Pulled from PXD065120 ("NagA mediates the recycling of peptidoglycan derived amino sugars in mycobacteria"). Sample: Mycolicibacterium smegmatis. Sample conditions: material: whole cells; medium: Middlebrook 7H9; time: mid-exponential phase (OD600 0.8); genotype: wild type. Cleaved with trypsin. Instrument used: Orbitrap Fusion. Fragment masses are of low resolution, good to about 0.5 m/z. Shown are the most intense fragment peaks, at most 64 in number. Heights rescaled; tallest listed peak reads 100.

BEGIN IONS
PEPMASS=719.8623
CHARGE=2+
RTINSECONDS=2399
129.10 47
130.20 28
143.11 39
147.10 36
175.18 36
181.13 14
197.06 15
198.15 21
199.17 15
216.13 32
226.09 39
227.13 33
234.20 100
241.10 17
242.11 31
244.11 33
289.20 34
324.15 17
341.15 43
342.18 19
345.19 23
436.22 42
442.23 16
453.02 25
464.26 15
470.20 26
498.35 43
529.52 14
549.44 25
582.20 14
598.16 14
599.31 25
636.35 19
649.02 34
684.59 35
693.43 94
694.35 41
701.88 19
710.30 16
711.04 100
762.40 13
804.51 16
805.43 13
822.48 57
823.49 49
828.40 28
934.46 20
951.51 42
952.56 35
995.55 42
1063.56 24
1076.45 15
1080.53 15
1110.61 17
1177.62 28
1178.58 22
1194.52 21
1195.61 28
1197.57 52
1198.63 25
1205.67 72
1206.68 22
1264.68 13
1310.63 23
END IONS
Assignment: AAVSDIRDFTESK
Probability: 0.99
Other contenders: nothing close
Mods: none | Molecular formula: C61H99N17O23 | Calculated mass: 1437.7100 Da | Share of listed intensity explained: 42% | Backbone bonds with an ion: 10 of 12 | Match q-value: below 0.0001 | Source protein: Multifunctional 2-oxoglutarate metabolism enzyme (kgd, A0R2B1) | Protein positions: 1077-1089 | Taxon: Mycolicibacterium smegmatis
Identified fragments: 129.10 -> y(1)-H2O, 143.11 -> b(2), 147.10 -> y(1), 234.20 -> y(2), 242.11 -> b(3), 345.19 -> y(3)-H2O, 464.26 -> y(4), 498.35 -> y(8)(2+), 599.31 -> y(10)(2+), 649.02 -> y(11)(2+), 684.59 -> y(12)(2+), 711.04 -> parent-H2O(2+), 828.40 -> b(8), 995.55 -> y(8), 1076.45 -> b(10), 1110.61 -> y(9), 1177.62 -> a(11), 1197.57 -> y(10), 1198.63 -> y(10) 13C, 1205.67 -> b(11), 1206.68 -> b(11) 13C, 1264.68 -> a(12)